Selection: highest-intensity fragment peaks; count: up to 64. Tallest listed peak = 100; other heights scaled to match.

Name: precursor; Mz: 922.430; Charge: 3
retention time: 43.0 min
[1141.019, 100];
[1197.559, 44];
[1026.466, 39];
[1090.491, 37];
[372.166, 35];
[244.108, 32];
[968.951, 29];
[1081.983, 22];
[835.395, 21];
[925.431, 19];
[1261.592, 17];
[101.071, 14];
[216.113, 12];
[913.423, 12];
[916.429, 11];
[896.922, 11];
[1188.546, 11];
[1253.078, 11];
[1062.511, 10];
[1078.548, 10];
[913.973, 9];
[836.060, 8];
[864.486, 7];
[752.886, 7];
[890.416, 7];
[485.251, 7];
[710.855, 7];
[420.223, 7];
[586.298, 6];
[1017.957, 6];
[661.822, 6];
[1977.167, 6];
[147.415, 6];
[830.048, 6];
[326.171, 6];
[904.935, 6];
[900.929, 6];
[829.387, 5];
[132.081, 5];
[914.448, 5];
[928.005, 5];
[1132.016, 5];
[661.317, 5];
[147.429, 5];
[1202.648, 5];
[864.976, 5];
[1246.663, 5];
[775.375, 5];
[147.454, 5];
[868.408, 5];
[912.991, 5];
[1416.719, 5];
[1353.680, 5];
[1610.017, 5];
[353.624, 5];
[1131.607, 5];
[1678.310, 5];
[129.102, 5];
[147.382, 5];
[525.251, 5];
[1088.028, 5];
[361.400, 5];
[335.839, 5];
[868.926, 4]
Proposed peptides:
- GWQLTQDSGGWEVQDQC(+57.02)TRIWSK, very high
Modifications: carbamidomethylation on C17; Formula: C120H177N35O39S; Bond coverage: 14 of 22; Residues the ladder does not order: G1-W2, Q14-D15, Q16-I20, W21-K23
Assignments:
420.223  y3
1078.548  y8
661.317  y10++
710.855  y11++
775.375  y12++
868.408  y13++
896.922  y14++
925.431  y15++
968.951  y16++
1026.466  y17++
1090.491  y18++
1141.019  y19++
1197.559  y20++
1261.592  y21++
244.108  b2
372.166  b3
485.251  b4
586.298  b5
829.387  b7
129.102  y1-H2O
1017.957  y17-NH3++
1081.983  y18-NH3++
1132.016  y19-H2O++
1188.546  y20-H2O++
1253.078  y21-NH3++
216.113  a2
101.071  immonium Q
661.822  y10++ M+1

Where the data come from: The method of fragmentation was HCD. No biological sample was used; the peptides were synthesised.